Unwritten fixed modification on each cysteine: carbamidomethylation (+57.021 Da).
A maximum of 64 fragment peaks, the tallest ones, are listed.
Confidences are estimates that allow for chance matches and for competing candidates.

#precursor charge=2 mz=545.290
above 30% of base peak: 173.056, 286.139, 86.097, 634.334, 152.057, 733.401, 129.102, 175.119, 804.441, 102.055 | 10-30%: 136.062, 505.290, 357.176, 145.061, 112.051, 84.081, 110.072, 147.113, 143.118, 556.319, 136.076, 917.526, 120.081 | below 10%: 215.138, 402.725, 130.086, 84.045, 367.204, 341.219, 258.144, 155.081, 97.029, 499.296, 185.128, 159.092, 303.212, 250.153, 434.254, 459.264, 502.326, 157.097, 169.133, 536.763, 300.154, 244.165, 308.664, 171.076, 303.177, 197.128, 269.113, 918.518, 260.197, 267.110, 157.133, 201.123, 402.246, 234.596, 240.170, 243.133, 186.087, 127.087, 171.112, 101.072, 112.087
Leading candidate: [Carbamyl]-ELAVEAMKR
Match probability: 99%
Calculated mass: 1088.5648 Da
Intensity explained: 65%
Bond coverage: 8 of 8
Protein: Filamin-binding LIM protein 1 (FBLIM1, Q8WUP2)
Position in protein: 194-202
Protein's organism: Homo sapiens
Order taken from the database: none
Peak assignments:
mz,ion
84.05,imm(E-H2O)
84.08,imm(K-NH3)
86.10,imm(L/I)
102.06,imm(E)
112.09,imm(R-NH3)
143.12,internal AV-CO
145.06,a1
157.13,internal LA-CO
171.11,internal AV
173.06,b1
175.12,y1
185.13,internal LA
258.14,a2
286.14,b2
300.15,internal AVE
303.21,y2
308.66,y5-H2O 2+
357.18,b3
367.20,y6 2+
402.73,y7 2+
434.25,y3
459.26,y8 2+
505.29,y4
634.33,y5
733.40,y6
804.44,y7
917.53,y8

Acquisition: Material from Homo sapiens was analysed. Sample conditions: material: lung tissue; clinical group: lung squamous cell carcinoma tumor; method: label-free LC-MS/MS, Q Exactive, basic reversed-phase fractionation; fraction: bRPLC fraction 05. The peptides result from digestion with trypsin. The peptide ions were fragmented by HCD.